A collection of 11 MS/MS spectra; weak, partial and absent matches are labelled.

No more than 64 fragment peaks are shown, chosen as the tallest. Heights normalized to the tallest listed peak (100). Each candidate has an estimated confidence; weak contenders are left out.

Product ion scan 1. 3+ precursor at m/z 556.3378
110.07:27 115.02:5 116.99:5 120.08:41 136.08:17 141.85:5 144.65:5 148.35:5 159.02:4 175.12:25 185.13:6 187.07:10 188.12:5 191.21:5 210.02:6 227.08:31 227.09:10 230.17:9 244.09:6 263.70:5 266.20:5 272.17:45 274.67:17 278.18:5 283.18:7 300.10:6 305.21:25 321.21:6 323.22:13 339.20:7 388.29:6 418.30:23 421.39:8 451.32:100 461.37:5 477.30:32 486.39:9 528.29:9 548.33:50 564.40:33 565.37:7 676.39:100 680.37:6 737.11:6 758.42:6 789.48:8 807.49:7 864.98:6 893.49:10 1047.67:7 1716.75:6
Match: [TMTpro]-TAAQLADQLK[TMTpro], probability 0.95
Ions assigned:
185.13 → internal-LA
187.07 → internal-AD
244.09 → internal-DQ
305.21 → intact tag
451.32 → y1
477.30 → b2
548.33 → b3
564.40 → y2
676.39 → b4
789.48 → b5
807.49 → y4

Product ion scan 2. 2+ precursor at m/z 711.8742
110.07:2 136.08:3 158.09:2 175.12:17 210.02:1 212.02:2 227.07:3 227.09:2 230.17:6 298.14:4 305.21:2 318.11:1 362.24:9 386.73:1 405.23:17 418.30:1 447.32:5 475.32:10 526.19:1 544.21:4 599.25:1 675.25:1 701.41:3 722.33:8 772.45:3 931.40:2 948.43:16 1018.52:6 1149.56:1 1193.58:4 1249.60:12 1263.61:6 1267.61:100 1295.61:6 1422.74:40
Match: [TMTpro]-GIPEAMDMVR, probability 0.98
Ions assigned:
158.09 → y1-NH3
175.12 → y1
298.14 → internal-PEA
305.21 → intact tag
318.11 → internal-AMD
362.24 → b1
405.23 → y3
447.32 → a2
475.32 → b2
544.21 → internal-PEAMD
675.25 → internal-PEAMDM
701.41 → b4
722.33 → y6
772.45 → b5
931.40 → y8-NH3
948.43 → y8
1018.52 → b7
1149.56 → b8
1422.74 → precursor

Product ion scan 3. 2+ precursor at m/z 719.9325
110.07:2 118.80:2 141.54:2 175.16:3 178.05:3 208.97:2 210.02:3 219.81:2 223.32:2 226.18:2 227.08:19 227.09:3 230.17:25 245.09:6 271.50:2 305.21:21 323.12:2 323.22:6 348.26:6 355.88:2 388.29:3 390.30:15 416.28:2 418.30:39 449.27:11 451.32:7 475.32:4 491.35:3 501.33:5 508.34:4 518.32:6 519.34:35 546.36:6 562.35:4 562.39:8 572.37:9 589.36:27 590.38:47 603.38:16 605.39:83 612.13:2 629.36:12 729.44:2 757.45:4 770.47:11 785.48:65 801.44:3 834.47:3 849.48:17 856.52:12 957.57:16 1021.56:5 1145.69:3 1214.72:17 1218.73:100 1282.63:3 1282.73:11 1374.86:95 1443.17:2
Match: [TMTpro]-LTAPM[Oxidation]PGK[TMTpro], probability 0.85
Ions assigned:
305.21 → intact tag
390.30 → a1
418.30 → b1
451.32 → y1
491.35 → a2
501.33 → b2-H2O
508.34 → y2
519.34 → b2
562.39 → a3
572.37 → b3-H2O
590.38 → b3
605.39 → y3
770.47 → b5-CH4SO
785.48 → y5-CH4SO
834.47 → b5
849.48 → y5
856.52 → y6-CH4SO
957.57 → y7-CH4SO
1021.56 → y7

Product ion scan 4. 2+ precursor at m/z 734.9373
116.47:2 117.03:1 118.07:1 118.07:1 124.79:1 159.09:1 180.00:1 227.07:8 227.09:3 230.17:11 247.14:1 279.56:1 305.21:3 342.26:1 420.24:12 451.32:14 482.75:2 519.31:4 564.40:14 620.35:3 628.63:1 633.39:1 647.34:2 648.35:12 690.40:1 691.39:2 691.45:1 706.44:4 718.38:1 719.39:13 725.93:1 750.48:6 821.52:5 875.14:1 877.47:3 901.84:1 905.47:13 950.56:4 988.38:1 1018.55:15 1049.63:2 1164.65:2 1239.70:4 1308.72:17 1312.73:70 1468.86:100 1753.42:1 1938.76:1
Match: [TMTpro]-DVEAWLK[TMTpro], probability 0.95
Ions assigned:
159.09 → W immonium
305.21 → intact tag
420.24 → b1
451.32 → y1
519.31 → b2
564.40 → y2
620.35 → a3
648.35 → b3
691.39 → a4
719.39 → b4
725.93 → precursor-H2O++
750.48 → y3
821.52 → y4
877.47 → a5
905.47 → b5
950.56 → y5
1018.55 → b6
1049.63 → y6
1468.86 → precursor

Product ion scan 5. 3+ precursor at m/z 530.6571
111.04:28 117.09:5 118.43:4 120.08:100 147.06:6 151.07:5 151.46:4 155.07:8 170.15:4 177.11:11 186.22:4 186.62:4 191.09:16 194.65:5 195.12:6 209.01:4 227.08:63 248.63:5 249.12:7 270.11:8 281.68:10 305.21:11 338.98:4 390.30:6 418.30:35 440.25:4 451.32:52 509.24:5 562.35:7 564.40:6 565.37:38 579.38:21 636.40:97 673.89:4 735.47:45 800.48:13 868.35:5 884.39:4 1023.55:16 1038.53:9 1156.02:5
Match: [TMTpro]-LFAVFEQK[TMTpro], probability 0.95
Ions assigned:
120.08 → F immonium
281.68 → y2-NH3++
305.21 → intact tag
390.30 → a1
418.30 → b1
451.32 → y1
562.35 → y2-NH3
565.37 → b2
579.38 → y2
636.40 → b3
735.47 → b4

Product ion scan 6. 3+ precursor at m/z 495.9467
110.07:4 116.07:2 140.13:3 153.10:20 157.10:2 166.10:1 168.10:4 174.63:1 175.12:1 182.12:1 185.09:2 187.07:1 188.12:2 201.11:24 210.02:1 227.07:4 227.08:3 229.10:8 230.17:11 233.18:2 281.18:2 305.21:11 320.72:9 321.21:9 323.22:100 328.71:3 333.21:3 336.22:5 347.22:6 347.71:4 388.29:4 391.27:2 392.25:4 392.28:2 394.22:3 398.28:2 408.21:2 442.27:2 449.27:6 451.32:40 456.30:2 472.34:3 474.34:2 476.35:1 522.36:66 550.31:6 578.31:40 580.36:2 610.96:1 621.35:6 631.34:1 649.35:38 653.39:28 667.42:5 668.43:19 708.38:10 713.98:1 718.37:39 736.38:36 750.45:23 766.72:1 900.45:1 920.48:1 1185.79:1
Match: [TMTpro]-SGEASPMAK[TMTpro], probability 0.99
Ions assigned:
157.10 → internal-SP-CO
185.09 → internal-SP
187.07 → internal-GE
201.11 → internal-PM-CO
229.10 → internal-PM
305.21 → intact tag
392.25 → b1
449.27 → b2
451.32 → y1
522.36 → y2
550.31 → a3
578.31 → b3
621.35 → a4
631.34 → b4-H2O
649.35 → b4
653.39 → y3
708.38 → a5
718.37 → b5-H2O
736.38 → b5
750.45 → y4

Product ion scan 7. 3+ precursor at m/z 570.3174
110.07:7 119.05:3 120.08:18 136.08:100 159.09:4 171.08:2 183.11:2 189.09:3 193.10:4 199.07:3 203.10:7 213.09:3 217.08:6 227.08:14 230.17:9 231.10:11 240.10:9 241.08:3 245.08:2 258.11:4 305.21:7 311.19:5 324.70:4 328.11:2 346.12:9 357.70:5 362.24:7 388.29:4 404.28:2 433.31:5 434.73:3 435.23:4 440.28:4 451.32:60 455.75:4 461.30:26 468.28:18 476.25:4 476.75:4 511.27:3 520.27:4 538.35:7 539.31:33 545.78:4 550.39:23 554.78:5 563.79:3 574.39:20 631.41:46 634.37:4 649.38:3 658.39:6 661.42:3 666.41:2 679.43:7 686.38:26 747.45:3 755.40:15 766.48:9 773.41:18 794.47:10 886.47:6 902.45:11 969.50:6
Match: [TMTpro]-YAFSEQEVK[TMTpro], probability 0.98
Ions assigned:
120.08 → F immonium
136.08 → Y immonium
189.09 → internal-SE-CO
199.07 → internal-SE-H2O
217.08 → internal-SE
240.10 → internal-EQ-H2O
258.11 → internal-EQ
305.21 → intact tag
433.31 → y1-H2O
440.28 → a1
451.32 → y1
468.28 → b1
539.31 → b2
550.39 → y2
658.39 → a3
661.42 → y3-H2O
679.43 → y3
686.38 → b3
755.40 → b4-H2O
773.41 → b4
902.45 → b5

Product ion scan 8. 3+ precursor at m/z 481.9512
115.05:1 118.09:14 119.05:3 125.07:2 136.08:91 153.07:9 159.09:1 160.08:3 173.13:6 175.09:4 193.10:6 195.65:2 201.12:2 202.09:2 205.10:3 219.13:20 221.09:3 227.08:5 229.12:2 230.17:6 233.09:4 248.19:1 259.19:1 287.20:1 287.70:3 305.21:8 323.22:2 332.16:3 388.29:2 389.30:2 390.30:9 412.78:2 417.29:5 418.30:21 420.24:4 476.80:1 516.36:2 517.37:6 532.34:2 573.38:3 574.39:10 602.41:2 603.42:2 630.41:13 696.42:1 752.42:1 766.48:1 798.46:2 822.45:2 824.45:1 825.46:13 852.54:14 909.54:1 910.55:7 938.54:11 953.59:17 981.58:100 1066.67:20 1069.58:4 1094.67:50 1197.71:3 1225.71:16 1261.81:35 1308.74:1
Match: [TMTpro]-DK[TMTpro]EIMTV, probability 0.90
Ions assigned:
118.09 → y1
201.12 → y2-H2O
205.10 → internal-MT-CO
219.13 → y2
233.09 → internal-MT
305.21 → intact tag
332.16 → y3-H2O
420.24 → b1
852.54 → b2
953.59 → a3
981.58 → b3
1066.67 → a4
1094.67 → b4
1197.71 → a5
1225.71 → b5
1308.74 → b6-H2O

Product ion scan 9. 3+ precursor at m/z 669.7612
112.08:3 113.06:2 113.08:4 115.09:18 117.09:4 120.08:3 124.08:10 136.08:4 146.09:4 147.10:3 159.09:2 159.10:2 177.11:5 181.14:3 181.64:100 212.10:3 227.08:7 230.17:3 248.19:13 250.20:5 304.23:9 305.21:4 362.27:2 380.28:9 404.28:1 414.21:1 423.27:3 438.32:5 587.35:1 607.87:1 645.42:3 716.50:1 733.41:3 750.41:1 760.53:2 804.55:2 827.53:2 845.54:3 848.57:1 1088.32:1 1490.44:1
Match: [TMTpro]-LLGGVTVLDAVLTK[TMTpro], probability 0.60
Ions assigned:
305.21 → intact tag
645.42 → b4
827.53 → b6-H2O
845.54 → b6

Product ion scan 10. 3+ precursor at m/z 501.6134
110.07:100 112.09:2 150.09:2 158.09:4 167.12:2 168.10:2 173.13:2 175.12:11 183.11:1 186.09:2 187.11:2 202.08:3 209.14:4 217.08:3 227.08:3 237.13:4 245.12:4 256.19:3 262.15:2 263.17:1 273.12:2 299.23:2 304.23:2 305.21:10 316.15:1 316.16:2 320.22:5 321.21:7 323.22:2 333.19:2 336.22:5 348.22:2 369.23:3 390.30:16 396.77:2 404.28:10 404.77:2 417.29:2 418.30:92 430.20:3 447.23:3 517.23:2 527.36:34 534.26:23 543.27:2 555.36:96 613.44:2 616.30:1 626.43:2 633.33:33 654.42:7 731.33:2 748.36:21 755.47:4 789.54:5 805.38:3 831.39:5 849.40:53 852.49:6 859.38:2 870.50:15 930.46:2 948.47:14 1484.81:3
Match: [TMTpro]-LHVTDVSNASR, probability 0.99
Ions assigned:
110.07 → H immonium
112.09 → R-NH3 immonium
158.09 → y1-NH3
175.12 → y1
186.09 → internal-NA
187.11 → internal-VS
202.08 → internal-SN
209.14 → internal-HV-CO
217.08 → internal-TD
237.13 → internal-HV
245.12 → y2-NH3
262.15 → y2
273.12 → internal-SNA
305.21 → intact tag
316.15 → internal-VTD
316.16 → y3-NH3
333.19 → y3
369.23 → b4-H2O++
390.30 → a1
418.30 → b1
430.20 → y4-NH3
447.23 → y4
517.23 → y5-NH3
527.36 → a2
534.26 → y5
543.27 → y10++
555.36 → b2
616.30 → y6-NH3
626.43 → a3
633.33 → y6
654.42 → b3
731.33 → y7-NH3
748.36 → y7
755.47 → b4
831.39 → y8-H2O
849.40 → y8
852.49 → b5-H2O
870.50 → b5
930.46 → y9-H2O
948.47 → y9

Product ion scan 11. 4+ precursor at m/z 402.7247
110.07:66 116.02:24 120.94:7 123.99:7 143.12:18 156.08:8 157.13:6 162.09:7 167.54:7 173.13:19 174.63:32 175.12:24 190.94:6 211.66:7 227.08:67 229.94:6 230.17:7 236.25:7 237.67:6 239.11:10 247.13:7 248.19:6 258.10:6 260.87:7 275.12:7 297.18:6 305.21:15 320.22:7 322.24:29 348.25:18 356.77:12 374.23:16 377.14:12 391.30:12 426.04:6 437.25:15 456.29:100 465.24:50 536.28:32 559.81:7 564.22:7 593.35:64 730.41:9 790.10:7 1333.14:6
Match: [TMTpro]-C[Carbamidomethyl]AAGLTHHPLAR, probability 0.95
Ions assigned:
110.07 → H immonium
175.12 → y1
239.11 → internal-TH
247.13 → internal-HH-CO
275.12 → internal-HH
297.18 → y5++
305.21 → intact tag
437.25 → a1
456.29 → y4
465.24 → b1
536.28 → b2
593.35 → y5
730.41 → y6

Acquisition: Protease: trypsin. Measurements were performed with Orbitrap Exploris 480 as the instrument. Fragment m/z values are singly charged equivalents where a charge could be assigned, and as recorded otherwise.